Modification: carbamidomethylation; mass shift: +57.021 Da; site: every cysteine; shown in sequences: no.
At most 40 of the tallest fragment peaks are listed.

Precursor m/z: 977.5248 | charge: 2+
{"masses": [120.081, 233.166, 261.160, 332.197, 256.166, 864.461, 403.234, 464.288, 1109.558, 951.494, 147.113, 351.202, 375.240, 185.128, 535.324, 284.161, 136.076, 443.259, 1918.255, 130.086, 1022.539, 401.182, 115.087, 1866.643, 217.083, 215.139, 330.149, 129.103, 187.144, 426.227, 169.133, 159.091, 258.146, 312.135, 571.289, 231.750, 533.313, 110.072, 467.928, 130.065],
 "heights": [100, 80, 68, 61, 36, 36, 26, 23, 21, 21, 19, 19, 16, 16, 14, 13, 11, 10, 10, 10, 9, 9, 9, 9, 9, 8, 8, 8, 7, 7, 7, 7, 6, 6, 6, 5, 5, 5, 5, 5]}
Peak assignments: y1 = 147.113; y3 = 351.202; y4 = 464.288; y5 = 535.324; y8 = 864.461; y9 = 951.494; y10 = 1022.539; y11 = 1109.558; b2 = 261.160; b3 = 332.197; b4 = 403.234; y1-18 = 129.103; y1-17 = 130.086; a2 = 233.166; a4 = 375.240; internal-IA = 185.128; internal-TI-28 = 187.144; internal-TI = 215.139; internal-DT = 217.083; internal-IAA = 256.166; internal-PMT-18 = 312.135; internal-PMT = 330.149; internal-PMTA = 401.182; internal-PMTALG = 571.289; immonium F = 120.081
Best hit: FIAALDTISASPMTALGFK - very high
Formula: C90H144N20O26S | Precursor mass error: +3.5 ppm | Residues whose order the peaks leave open: F1-I2, L5-I8, P12-T14, G17-F18

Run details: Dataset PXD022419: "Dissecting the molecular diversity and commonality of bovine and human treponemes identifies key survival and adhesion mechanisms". Experimental condition: material: cell pellet. Digestion enzyme: trypsin. These spectra were measured on Q Exactive.